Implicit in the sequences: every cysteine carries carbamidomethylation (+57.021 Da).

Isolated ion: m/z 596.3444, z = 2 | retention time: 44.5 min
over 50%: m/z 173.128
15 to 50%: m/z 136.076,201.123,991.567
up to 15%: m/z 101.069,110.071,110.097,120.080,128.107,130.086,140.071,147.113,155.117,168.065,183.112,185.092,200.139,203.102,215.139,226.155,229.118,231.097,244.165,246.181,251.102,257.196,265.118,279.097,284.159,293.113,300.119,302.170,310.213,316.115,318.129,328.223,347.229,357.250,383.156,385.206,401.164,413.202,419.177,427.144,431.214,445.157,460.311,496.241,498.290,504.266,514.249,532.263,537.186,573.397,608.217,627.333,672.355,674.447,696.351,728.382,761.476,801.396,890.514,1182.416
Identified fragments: {"173.128": "a(2)", "201.123": "b(2)", "991.567": "y(9)", "761.476": "y(7)", "347.229": "y(3)", "147.113": "y(1)", "203.102": "internal TE-CO", "231.097": "internal TE", "284.159": "b(3)-H2O", "460.311": "y(4)", "130.086": "y(1)-NH3", "890.514": "y(8)", "215.139": "internal TL", "302.170": "b(3)", "183.112": "b(2)-H2O", "246.181": "y(2)", "300.119": "internal TES-H2O", "318.129": "internal TES", "328.223": "internal TLI", "573.397": "y(5)", "413.202": "b(4)-H2O", "431.214": "b(4)", "674.447": "y(6)", "419.177": "internal TEST", "310.213": "internal TLI-H2O"}
Peptide: TVTESTLITVK
Assignment confidence: very strong
Not ruled out: none
PTMs: none; Formula: C52H94N12O19; Intensity explained: 65%; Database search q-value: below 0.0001; Source protein: Large ribosomal subunit protein bL25 (rplY, A0AA87TEQ7); Order taken from the database: T1-V2

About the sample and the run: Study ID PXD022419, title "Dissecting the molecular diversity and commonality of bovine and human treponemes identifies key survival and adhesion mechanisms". Conditions of this sample: material: cell pellet. Digestion enzyme: trypsin. Spectrometer: Q Exactive.